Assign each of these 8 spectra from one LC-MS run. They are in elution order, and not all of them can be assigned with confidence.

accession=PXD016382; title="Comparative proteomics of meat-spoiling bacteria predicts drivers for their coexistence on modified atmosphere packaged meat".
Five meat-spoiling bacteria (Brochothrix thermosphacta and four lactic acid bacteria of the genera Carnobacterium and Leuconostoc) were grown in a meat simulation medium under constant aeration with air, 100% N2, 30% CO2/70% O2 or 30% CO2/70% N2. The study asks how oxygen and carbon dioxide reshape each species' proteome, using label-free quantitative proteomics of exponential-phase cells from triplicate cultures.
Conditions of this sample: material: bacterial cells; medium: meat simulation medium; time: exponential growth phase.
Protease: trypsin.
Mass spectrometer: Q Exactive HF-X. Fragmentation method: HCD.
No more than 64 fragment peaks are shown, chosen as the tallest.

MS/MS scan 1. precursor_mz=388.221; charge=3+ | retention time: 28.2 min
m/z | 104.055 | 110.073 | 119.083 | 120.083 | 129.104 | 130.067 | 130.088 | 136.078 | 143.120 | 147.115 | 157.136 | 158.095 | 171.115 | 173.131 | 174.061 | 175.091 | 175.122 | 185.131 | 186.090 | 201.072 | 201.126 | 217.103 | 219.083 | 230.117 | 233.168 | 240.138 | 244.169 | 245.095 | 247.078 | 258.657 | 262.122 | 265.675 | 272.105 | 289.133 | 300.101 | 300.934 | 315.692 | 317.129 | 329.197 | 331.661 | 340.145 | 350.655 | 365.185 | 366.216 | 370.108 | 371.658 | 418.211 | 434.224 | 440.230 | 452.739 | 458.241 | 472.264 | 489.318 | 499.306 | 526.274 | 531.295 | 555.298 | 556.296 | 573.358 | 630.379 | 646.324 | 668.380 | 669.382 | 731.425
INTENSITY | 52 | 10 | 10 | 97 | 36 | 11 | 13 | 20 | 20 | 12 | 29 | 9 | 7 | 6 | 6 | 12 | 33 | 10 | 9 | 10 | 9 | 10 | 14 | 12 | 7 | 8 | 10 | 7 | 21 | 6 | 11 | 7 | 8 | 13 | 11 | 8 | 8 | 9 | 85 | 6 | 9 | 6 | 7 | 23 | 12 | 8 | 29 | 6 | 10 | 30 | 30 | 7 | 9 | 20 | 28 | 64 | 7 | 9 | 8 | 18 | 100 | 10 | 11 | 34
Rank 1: FNAVTGNVK(cam)R, probability 70%; or something else, probability 30%
Fragment ions:
* 120.083 = immonium F
* 158.095 = y1-NH3
* 175.122 = y1
* 245.095 = b2-NH3
* 262.122 = b2
* 315.692 = y5++
* 366.216 = y6++
* 573.358 = y4
* 630.379 = y5
* 731.425 = y6

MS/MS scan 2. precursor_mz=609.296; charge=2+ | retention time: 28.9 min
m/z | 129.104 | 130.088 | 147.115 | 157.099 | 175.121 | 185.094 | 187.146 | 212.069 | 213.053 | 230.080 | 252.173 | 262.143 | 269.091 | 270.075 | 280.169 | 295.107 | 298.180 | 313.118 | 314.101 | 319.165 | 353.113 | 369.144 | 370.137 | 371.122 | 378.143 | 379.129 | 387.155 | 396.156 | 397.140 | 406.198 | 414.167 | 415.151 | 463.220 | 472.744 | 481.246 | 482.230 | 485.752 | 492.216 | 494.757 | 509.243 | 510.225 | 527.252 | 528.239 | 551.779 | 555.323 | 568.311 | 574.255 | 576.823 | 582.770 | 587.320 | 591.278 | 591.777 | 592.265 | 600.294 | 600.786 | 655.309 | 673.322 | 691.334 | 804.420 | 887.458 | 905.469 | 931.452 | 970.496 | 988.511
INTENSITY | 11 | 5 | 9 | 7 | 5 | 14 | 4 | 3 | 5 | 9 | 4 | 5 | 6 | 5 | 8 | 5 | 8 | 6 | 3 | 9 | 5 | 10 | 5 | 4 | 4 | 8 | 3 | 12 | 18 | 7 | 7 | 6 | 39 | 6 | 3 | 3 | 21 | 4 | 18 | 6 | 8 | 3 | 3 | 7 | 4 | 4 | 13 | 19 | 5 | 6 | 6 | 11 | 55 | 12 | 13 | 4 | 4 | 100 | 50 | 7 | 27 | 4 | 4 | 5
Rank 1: DNT(-h2o)TIVEGSGDK, probability 90%
Mods: dehydration on T3 | Chemical formula: C49H80N14O22 | Bonds covered: 11 of 11 | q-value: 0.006 | Residues the ladder does not order: none
Fragment ions:
* 129.104 = y1-H2O
* 130.088 = y1-NH3
* 147.115 = y1
* 157.099 = internal T(-h2o)T-CO
* 185.094 = internal T(-h2o)T
* 212.069 = b2-H2O
* 213.053 = b2-NH3
* 230.080 = b2
* 262.143 = y2
* 280.169 = internal T(-h2o)TI-H2O
* 295.107 = b3-H2O
* 298.180 = internal T(-h2o)TI
* 313.118 = b3
* 319.165 = y3
* 396.156 = b4-H2O
* 397.140 = b4-NH3
* 406.198 = y4
* 414.167 = b4
* 463.220 = y5
* 485.752 = y10-H2O++
* 494.757 = y10++
* 509.243 = b5-H2O
* 510.225 = b5-NH3
* 527.252 = b5
* 551.779 = y11++
* 574.255 = y6-H2O
* 592.265 = y6
* 600.294 = prec-H2O++
* 600.786 = prec-NH3++
* 673.322 = y7-H2O
* 691.334 = y7
* 804.420 = y8
* 887.458 = y9-H2O
* 905.469 = y9
* 970.496 = y10-H2O
* 988.511 = y10

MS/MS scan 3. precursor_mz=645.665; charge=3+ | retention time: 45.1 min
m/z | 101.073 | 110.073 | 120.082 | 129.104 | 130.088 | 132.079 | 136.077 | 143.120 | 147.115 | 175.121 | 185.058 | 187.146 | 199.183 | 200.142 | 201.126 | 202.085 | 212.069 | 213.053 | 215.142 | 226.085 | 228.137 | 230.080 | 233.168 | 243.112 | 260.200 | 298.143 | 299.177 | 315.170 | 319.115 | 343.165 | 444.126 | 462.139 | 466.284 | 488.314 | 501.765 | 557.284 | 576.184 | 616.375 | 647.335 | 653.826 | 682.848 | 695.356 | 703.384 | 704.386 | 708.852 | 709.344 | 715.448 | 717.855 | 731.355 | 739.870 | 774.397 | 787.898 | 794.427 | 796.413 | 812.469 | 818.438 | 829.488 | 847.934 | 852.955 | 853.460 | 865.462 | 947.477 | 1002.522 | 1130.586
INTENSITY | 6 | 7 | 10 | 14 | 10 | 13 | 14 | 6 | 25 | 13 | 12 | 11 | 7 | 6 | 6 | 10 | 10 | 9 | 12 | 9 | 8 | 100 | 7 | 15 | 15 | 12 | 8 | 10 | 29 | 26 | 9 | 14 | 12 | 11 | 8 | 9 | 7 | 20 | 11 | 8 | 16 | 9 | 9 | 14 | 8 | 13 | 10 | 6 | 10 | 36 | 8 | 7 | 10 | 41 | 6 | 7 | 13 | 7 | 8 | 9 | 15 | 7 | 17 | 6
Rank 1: DNILNAYQHAVNDKYR selected as M+1, probability 99%
Mods: none | Chemical formula: C84H128N26O27 | Bonds covered: 12 of 15 | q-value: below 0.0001 | Residues the ladder does not order: D1-N2, N12-D13, K14-Y15
Fragment ions:
* 101.073 = immonium Q
* 110.073 = immonium H
* 136.077 = immonium Y
* 175.121 = y1
* 200.142 = internal NI-CO
* 202.085 = a2
* 212.069 = b2-H2O
* 213.053 = b2-NH3
* 228.137 = internal NI
* 230.080 = b2
* 299.177 = internal LNA
* 315.170 = a3
* 343.165 = b3
* 466.284 = y3
* 501.765 = y8++
* 557.284 = y9-NH3++
* 647.335 = y10++
* 682.848 = y11++
* 695.356 = y5
* 731.355 = y12-NH3++
* 739.870 = y12++
* 787.898 = y13-NH3++
* 794.427 = y6
* 796.413 = y13++
* 852.955 = y14++
* 853.460 = y14++ isotope
* 865.462 = y7
* 1002.522 = y8
* 1130.586 = y9

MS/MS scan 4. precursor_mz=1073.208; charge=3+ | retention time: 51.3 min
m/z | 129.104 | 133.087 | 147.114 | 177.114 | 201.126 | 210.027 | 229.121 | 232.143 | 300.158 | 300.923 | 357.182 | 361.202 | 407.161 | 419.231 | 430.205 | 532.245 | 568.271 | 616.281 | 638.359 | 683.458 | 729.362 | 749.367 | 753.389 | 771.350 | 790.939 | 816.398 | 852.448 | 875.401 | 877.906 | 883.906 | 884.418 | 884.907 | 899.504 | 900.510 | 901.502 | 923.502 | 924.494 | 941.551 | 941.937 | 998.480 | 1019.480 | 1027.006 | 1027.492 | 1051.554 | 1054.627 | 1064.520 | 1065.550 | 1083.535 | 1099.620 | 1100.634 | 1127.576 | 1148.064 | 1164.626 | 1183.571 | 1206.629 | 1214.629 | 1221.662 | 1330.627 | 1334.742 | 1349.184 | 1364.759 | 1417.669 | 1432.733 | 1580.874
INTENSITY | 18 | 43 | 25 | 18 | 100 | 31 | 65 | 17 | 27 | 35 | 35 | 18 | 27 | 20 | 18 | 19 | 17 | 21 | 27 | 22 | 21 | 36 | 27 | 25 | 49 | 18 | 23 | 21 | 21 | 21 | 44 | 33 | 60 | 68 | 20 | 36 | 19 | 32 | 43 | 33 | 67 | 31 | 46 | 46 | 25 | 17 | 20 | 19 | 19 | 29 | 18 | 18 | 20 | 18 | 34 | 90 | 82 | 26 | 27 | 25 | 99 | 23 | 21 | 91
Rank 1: DIAGYDAVYNHHANVNQLGIQAVDQYTVK selected as M+1, probability 99%
Mods: none | Chemical formula: C142H214N40O46 | Bonds covered: 15 of 28 | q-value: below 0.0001 | Residues the ladder does not order: D1-I2, D6-V8, Y9-N14, V15-N16, G19-I20, Q25-V28
Fragment ions:
* 129.104 = y1-H2O
* 147.114 = y1
* 201.126 = a2
* 229.121 = b2
* 300.158 = b3
* 357.182 = b4
* 407.161 = internal DQY
* 638.359 = y5
* 753.389 = y6
* 771.350 = b14++
* 852.448 = y7
* 877.906 = b16++
* 923.502 = y8
* 941.937 = b17++
* 998.480 = b18++
* 1051.554 = y9
* 1083.535 = b20++
* 1206.629 = y21++
* 1221.662 = y11
* 1334.742 = y12
* 1349.184 = y24++

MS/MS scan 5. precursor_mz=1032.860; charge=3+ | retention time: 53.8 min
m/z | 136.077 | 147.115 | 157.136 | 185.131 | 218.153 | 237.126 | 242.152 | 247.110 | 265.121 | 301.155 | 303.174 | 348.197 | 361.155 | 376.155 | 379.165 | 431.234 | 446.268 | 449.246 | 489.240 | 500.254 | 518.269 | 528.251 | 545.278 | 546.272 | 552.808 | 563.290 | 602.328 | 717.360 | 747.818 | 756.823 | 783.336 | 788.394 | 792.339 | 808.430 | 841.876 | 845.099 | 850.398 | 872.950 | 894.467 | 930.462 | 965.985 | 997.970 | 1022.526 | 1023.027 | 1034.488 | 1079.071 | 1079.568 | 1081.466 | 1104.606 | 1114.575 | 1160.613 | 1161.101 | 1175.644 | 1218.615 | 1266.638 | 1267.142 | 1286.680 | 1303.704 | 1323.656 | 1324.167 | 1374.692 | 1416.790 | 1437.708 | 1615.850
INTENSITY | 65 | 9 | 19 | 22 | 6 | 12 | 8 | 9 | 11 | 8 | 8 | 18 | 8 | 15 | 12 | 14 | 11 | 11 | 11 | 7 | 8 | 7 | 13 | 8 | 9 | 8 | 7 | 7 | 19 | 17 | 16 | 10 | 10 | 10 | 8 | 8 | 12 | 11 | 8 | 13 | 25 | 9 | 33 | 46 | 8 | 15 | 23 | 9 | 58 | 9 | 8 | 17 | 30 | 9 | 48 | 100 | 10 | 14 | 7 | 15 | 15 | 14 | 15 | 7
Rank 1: ALYTNPDYILADEPTSALDSQRVDEVAK selected as M+2, probability 90%
Mods: none | Chemical formula: C135H212N34O49 | Bonds covered: 14 of 27 | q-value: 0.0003 | Residues the ladder does not order: A1-L2, P6-D7, P14-D24, E25-V26
Fragment ions:
* 136.077 = immonium Y
* 147.115 = y1
* 157.136 = a2
* 185.131 = b2
* 218.153 = y2
* 348.197 = b3
* 361.155 = internal YTN-H2O
* 376.155 = internal PDY
* 379.165 = internal YTN
* 431.234 = b4-H2O
* 446.268 = y4
* 449.246 = b4
* 489.240 = internal PDYI
* 500.254 = internal RVDE
* 545.278 = b5-H2O
* 563.290 = b5
* 602.328 = internal PDYIL
* 808.430 = y15++
* 872.950 = y16++
* 930.462 = y17++
* 965.985 = y18++
* 1022.526 = y19++
* 1023.027 = y19++ isotope
* 1034.488 = b9-NH3
* 1079.071 = y20++
* 1079.568 = y20++ isotope
* 1160.613 = y21++
* 1218.615 = b11-NH3
* 1266.638 = y23++
* 1267.142 = y23++ isotope
* 1323.656 = y24++
* 1324.167 = y24++ isotope
* 1615.850 = y15

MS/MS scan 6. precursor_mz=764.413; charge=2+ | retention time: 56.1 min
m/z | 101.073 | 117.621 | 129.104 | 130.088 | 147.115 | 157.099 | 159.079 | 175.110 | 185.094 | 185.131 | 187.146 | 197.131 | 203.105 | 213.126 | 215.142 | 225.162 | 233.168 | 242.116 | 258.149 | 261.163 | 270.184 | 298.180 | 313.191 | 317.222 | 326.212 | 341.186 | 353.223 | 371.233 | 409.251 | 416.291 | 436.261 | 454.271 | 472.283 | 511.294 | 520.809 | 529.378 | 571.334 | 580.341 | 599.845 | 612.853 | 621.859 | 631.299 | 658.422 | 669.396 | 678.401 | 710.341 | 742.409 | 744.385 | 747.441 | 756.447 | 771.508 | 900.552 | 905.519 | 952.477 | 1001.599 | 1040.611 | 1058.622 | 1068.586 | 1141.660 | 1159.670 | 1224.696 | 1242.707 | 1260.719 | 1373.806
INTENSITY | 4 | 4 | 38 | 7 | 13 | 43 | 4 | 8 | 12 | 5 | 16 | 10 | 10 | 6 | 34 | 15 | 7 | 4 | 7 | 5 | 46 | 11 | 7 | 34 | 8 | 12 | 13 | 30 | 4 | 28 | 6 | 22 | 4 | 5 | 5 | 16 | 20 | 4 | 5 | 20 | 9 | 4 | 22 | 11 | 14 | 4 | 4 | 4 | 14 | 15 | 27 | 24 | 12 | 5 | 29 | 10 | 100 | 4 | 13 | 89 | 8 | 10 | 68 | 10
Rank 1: none found

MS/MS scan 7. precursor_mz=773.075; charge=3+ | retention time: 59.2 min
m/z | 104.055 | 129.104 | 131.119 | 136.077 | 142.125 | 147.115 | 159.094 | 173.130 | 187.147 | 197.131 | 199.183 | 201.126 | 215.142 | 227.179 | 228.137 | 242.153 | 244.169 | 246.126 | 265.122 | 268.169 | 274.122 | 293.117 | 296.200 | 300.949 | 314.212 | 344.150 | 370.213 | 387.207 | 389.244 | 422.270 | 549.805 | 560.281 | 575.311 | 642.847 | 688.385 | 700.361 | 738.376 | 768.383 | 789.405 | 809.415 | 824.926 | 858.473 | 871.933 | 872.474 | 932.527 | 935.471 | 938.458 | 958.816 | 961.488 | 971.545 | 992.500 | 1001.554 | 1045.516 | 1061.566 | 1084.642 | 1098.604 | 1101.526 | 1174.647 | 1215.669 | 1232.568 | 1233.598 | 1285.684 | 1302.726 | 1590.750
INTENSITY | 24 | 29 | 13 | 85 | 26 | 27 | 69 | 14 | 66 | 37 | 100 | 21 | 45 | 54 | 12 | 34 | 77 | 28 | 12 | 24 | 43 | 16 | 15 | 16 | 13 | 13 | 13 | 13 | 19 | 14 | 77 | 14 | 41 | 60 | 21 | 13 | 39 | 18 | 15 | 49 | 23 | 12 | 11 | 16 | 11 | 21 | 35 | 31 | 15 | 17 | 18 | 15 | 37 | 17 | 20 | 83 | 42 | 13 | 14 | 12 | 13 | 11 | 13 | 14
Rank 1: ILSISDKVDLMYEAYGELEK selected as M+1, probability 99%
Mods: none | Chemical formula: C104H166N22O35S | Bonds covered: 11 of 19 | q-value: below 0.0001 | Residues the ladder does not order: I4-D9, G16-E17, L18-E19
Fragment ions:
* 104.055 = immonium M
* 129.104 = y1-H2O
* 136.077 = immonium Y
* 147.115 = y1
* 199.183 = a2
* 227.179 = b2
* 296.200 = b3-H2O
* 314.212 = b3
* 389.244 = y3
* 575.311 = y5
* 738.376 = y6
* 809.415 = y7
* 938.458 = y8
* 971.545 = b9
* 1045.516 = y18++
* 1084.642 = b10
* 1101.526 = y9
* 1232.568 = y10

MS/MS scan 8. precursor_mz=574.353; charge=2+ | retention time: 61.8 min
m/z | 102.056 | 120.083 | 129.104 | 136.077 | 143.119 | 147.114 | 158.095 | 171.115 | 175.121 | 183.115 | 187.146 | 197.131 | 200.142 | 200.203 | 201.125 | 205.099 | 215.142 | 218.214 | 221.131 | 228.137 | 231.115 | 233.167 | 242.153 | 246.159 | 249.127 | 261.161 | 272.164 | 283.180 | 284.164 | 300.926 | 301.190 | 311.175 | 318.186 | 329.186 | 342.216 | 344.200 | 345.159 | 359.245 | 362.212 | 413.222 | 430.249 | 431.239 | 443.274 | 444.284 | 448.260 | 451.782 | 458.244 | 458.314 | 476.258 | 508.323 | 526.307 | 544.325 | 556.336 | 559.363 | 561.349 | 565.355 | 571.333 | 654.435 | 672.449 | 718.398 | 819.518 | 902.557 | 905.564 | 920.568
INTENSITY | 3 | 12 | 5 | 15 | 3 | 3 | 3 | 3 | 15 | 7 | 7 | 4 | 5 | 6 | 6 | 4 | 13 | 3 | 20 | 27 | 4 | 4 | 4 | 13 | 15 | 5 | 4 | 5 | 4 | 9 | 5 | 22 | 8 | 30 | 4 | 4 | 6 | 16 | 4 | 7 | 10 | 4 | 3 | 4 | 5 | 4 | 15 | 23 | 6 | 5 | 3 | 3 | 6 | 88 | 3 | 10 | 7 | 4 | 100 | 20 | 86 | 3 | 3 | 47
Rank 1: GGLTFLTVLAR, probability 99%
Mods: none | Chemical formula: C53H90N14O14 | Bonds covered: 8 of 10 | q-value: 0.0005 | Residues the ladder does not order: G1-L3
Fragment ions:
* 120.083 = immonium F
* 143.119 = internal GL-CO
* 158.095 = y1-NH3
* 171.115 = internal GL
* 175.121 = y1
* 183.115 = internal TV-H2O
* 187.146 = internal LT-CO
* 197.131 = internal LT-H2O
* 200.142 = a3
* 201.125 = internal TV
* 215.142 = internal LT
* 221.131 = internal TF-CO
* 228.137 = b3
* 231.115 = internal TF-H2O
* 233.167 = internal FL-CO
* 246.159 = y2
* 249.127 = internal TF
* 261.161 = internal FL
* 272.164 = internal GLT
* 301.190 = a4
* 311.175 = b4-H2O
* 329.186 = b4
* 342.216 = y3-NH3
* 344.200 = internal LTF-H2O
* 359.245 = y3
* 362.212 = internal LTF
* 448.260 = a5
* 451.782 = y8-H2O++
* 458.244 = b5-H2O
* 458.314 = y4
* 476.258 = b5
* 508.323 = y9-H2O++
* 559.363 = y5
* 571.333 = b6-H2O
* 654.435 = y6-H2O
* 672.449 = y6
* 819.518 = y7
* 902.557 = y8-H2O
* 920.568 = y8